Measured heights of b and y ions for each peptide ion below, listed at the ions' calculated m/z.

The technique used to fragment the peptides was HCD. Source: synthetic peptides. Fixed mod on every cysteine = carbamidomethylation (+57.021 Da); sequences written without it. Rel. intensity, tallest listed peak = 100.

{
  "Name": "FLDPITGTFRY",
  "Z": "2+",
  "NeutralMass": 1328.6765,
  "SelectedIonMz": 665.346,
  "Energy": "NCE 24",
  "peak_mz": [261.160, 338.182, 376.187, 473.239, 477.756, 485.251, 535.269, 574.809, 586.324, 591.811, 643.320, 687.371, 744.367, 845.440, 857.452, 954.504, 1069.531, 1182.615],
  "abundance": [56, 3, 100, 5, 85, 4, 69, 10, 11, 3, 21, 8, 24, 1, 4, 62, 45, 2],
  "ann": ["b2", "y2", "b3", "b4", "y8^2", "y3", "y9^2", "b10^2", "b5", "y10^2", "y5", "b6", "y6", "b8", "y7", "y8", "y9", "y10"]
}

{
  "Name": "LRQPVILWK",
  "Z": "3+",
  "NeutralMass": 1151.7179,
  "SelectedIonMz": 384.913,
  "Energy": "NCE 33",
  "peak_mz": [147.113, 199.629, 248.156, 270.192, 333.192, 398.251, 446.276, 495.304, 559.360, 594.372, 658.429, 707.456],
  "abundance": [14, 6, 3, 21, 43, 100, 18, 1, 20, 15, 2, 2],
  "ann": ["y1", "b3^2", "b4^2", "b2", "y2", "b3", "y3", "b4", "y4", "b5", "y5", "b6"]
}

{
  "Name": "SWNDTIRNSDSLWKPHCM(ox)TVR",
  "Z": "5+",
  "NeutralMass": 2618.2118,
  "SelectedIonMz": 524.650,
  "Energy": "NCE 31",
  "peak_mz": [175.119, 274.119, 274.187, 341.654, 375.235, 410.184, 410.867, 448.562, 458.710, 477.573, 522.270, 522.758, 544.926, 615.797, 634.974, 672.339, 672.668, 682.301, 706.351, 715.855, 744.693, 773.369, 782.707, 816.885, 819.360, 852.410, 873.906, 916.413, 1044.508, 1116.536],
  "abundance": [17, 71, 5, 12, 10, 14, 11, 7, 90, 24, 6, 38, 4, 65, 16, 19, 25, 19, 58, 41, 40, 8, 14, 4, 6, 49, 4, 100, 7, 7],
  "ann": ["y1", "b2", "y2", "y5^2", "y3", "y6^2", "y9^3", "y10^3", "y7^2", "y11^3", "y4", "y8^2", "y13^3", "y9^2", "y15^3", "y10^2", "y16^3", "y5", "y17^3", "y11^2", "y18^3", "y12^2", "y19^3", "y13^2", "y6", "b14^2", "y14^2", "y7", "y8", "y18^2"]
}

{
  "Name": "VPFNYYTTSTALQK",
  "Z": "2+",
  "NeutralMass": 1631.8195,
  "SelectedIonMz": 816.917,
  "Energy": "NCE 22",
  "peak_mz": [147.113, 197.128, 275.171, 344.197, 388.255, 458.240, 459.293, 560.340, 621.303, 647.372, 718.856, 748.420, 767.383, 784.366, 849.468, 885.414, 1012.531, 1175.594, 1245.579, 1289.637, 1358.663, 1436.706, 1486.721],
  "abundance": [7, 12, 10, 8, 7, 11, 4, 4, 17, 7, 6, 11, 100, 9, 26, 2, 38, 17, 4, 15, 5, 16, 3],
  "ann": ["y1", "b2", "y2", "b3", "y3", "b4", "y4", "y5", "b5", "y6", "y12^2", "y7", "y13^2", "b6", "y8", "b7", "y9", "y10", "b11", "y11", "b12", "y12", "b13"]
}

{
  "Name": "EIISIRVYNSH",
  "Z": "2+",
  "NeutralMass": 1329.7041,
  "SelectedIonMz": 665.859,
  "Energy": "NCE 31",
  "peak_mz": [156.077, 243.109, 243.134, 356.218, 357.152, 443.250, 488.254, 520.215, 544.796, 601.338, 619.283, 712.435, 775.385, 811.504, 888.469, 974.567, 975.501, 1088.585, 1175.642],
  "abundance": [100, 35, 57, 6, 14, 3, 10, 10, 47, 14, 7, 9, 20, 10, 13, 16, 60, 74, 46],
  "ann": ["y1", "y2", "b2", "b3", "y3", "b4", "y8^2", "y4", "y9^2", "y10^2", "y5", "b6", "y6", "b7", "y7", "b8", "y8", "y9", "b10"]
}